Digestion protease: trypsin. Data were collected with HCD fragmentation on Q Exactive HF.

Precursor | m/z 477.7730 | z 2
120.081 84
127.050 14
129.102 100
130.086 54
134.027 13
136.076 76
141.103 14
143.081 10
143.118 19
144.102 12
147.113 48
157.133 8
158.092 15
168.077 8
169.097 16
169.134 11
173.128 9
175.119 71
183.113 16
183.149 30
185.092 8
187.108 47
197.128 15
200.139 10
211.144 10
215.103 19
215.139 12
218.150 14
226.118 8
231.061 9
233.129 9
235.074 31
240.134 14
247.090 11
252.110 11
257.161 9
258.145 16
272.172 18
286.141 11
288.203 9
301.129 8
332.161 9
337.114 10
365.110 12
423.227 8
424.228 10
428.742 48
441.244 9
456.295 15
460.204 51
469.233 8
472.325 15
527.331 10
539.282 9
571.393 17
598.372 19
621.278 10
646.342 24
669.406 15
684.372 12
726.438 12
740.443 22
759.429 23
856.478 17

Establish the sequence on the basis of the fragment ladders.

Precursor m/z 477.7730, charge 2+, neutral mass 953.531 Da.

y series (read from the C-terminus; start 19.018, water plus a proton):
y1 175.119: +156.101 = R
y2 288.203: +113.084 = L/I
y4 456.295: +168.092 = a gap (could be A + P, in either order)
y5 527.331: +71.036 = A
y6 598.372: +71.041 = A
y7 669.406: +71.034 = A
y8 740.443: +71.037 = A
MH+ exceeds the last y ion by 214.10, corresponding to a gap (could be D + V, in either order)

b fragments, read from the N-terminus, starting with one proton (1.007):
b2 215.103: +214.096 = a gap (could be D + V, in either order)
b3 286.141: +71.038 = A

Reading, N- to C-terminus: {214.096}AAAA{168.092}LR (unresolved stretches are given as masses). Mass does not tell L from I, so L stands for either.

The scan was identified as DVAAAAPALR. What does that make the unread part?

214.096 = DV (calculated 214.095)
168.092 = PA (calculated 168.090)
Peptide mass: 953.529 Da (calculated).

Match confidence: confident
Peak labels:
m/z 175.119: y1
m/z 288.203: y2
m/z 456.295: y4
m/z 527.331: y5
m/z 598.372: y6
m/z 669.406: y7
m/z 740.443: y8
m/z 215.103: b2
m/z 286.141: b3
m/z 158.092: y1-NH3
m/z 187.108: a2
m/z 258.145: a3
m/z 240.134: internal AAP